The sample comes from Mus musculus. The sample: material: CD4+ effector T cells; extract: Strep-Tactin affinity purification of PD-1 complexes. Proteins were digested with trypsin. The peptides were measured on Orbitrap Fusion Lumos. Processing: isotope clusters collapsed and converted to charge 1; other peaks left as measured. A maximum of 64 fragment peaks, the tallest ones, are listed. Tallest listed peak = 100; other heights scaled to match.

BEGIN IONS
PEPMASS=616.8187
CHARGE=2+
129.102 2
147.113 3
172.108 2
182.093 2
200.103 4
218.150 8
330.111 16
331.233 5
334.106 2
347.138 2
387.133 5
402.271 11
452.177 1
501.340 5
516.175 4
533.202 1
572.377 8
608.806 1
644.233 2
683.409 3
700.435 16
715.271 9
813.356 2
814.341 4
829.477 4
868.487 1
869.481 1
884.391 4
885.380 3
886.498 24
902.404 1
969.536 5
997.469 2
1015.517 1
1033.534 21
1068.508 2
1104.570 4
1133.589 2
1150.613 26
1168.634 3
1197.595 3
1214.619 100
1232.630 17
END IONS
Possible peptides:
* QAM(ox)GEQAVALAK	99%
Molecular formula: C51H89N15O18S | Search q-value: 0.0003 | Source protein: Propionyl-CoA carboxylase alpha chain, mitochondrial (Pcca, Q91ZA3) | Observed mass: 1231.623 Da | Residues whose order the peaks leave open: none
Peaks accounted for:
129.10,y1-H2O
147.11,y1
172.11,a2
182.09,b2-H2O
200.10,b2
218.15,y2
330.11,b3-NH3
331.23,y3
334.11,int. M(ox)GE
347.14,b3
387.13,b4-NH3
402.27,y4
501.34,y5
516.18,b5-NH3
533.20,b5
572.38,y6
644.23,b6-NH3
683.41,y7-NH3
700.44,y7
715.27,b7-NH3
813.36,b8-H2O
814.34,b8-NH3
829.48,y8
868.49,y9-H2O
884.39,b9-H2O
885.38,b9-NH3
886.50,y9
902.40,b9
969.54,y10-CH4SO
997.47,b10-H2O
1015.52,y10-H2O
1033.53,y10
1068.51,b11-H2O
1104.57,y11
1232.63,precursor